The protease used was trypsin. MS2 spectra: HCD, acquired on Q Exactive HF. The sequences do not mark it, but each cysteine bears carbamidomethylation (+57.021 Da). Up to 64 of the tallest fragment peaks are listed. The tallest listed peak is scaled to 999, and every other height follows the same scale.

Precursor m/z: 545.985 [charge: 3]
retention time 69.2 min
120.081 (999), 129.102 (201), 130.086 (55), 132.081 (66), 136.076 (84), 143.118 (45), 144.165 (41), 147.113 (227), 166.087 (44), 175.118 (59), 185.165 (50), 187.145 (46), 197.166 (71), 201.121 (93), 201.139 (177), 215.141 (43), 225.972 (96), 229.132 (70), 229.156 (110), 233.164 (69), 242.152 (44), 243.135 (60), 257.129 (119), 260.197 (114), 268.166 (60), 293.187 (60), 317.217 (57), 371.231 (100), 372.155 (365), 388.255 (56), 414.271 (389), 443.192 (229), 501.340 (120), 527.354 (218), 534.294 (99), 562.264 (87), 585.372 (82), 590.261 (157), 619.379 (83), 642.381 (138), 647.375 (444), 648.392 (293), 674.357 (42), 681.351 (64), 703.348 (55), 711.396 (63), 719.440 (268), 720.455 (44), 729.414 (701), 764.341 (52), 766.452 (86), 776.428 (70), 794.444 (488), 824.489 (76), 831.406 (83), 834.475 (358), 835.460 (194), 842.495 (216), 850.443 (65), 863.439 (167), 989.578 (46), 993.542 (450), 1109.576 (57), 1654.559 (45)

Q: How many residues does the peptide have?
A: 14 residues.

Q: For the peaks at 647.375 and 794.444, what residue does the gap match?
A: Measured gap 147.069 versus residue mass 147.068: a match to phenylalanine (F).

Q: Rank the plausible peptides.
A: KLEYLFLSDLPGIK
Confidence: confident, 99%

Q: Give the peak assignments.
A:
- 120.081: F immonium
- 129.102: y1-H2O
- 130.086: y1-NH3
- 136.076: Y immonium
- 147.113: y1
- 201.121: internal LS
- 243.135: internal LE
- 260.197: y2
- 268.166: internal LPG
- 317.217: y3
- 371.231: b3
- 414.271: y4
- 527.354: y5
- 534.294: b4
- 619.379: a5
- 642.381: y6
- 647.375: b5
- 711.396: y7-H2O
- 729.414: y7
- 766.452: a6
- 776.428: b6-H2O
- 794.444: b6
- 824.489: y8-H2O
- 842.495: y8
- 989.578: y9
- 1109.576: b9

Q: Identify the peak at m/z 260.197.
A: The ion y2 accounts for m/z 260.197: the last 2 residues (IK), charge 1+.

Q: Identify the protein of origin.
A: ATP synthase subunit s mitochondrial (DMAC2L, A0A2U9CHQ2), residues 160 to 173.